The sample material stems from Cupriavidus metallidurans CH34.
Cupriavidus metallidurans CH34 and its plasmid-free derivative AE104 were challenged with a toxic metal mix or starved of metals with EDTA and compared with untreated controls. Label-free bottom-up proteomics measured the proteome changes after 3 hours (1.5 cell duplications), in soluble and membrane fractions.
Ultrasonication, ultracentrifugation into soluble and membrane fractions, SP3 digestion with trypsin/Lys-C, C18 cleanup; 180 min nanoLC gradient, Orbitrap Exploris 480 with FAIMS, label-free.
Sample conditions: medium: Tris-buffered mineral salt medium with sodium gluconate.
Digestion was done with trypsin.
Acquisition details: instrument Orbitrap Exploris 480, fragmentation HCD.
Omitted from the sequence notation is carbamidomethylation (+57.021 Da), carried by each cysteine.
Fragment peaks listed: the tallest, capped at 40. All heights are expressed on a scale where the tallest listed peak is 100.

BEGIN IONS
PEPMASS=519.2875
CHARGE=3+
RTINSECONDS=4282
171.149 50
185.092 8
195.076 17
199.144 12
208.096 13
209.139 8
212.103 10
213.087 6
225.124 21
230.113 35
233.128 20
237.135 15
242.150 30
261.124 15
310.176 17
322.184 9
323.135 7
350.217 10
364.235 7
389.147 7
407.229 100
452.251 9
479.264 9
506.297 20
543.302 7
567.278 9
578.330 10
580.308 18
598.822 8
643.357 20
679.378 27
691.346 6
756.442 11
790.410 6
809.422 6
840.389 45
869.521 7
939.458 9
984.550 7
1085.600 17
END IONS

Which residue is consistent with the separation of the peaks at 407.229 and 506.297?
Gap of 99.068 observed, consistent with residue mass 99.068 for valine (V).

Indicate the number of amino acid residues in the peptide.
Its length is 13 residues.

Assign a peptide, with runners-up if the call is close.
LQTQTDLIHVPYK
Confidence: 99%

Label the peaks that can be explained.
y2 +YK 310.176; y3 +P 407.229; y4 +V 506.297; y5 +H 643.357; y5++ 322.184; y6 +I 756.442; y7 +L 869.521; y8 +D 984.550; y9 +T 1085.600; y9++ 543.302; b2 +LQ 242.150; y10-NH3++ 598.822; b2-NH3 225.124; internal HV-CO 209.139; internal QT-H2O 212.103; internal QT 230.113; internal PY-CO 233.128; internal HV 237.135; internal PY 261.124; internal IHV 350.217; internal LIH 364.235; internal DLIH 479.264

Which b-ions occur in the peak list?
b2.

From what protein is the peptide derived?
Extra-cytoplasmic Solute Receptor (bug, Q1LJK7), residues 186 to 198.

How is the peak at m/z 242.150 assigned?
m/z: 242.150 | Ion: b2 | Description: the first 2 residues (LQ), charge 1+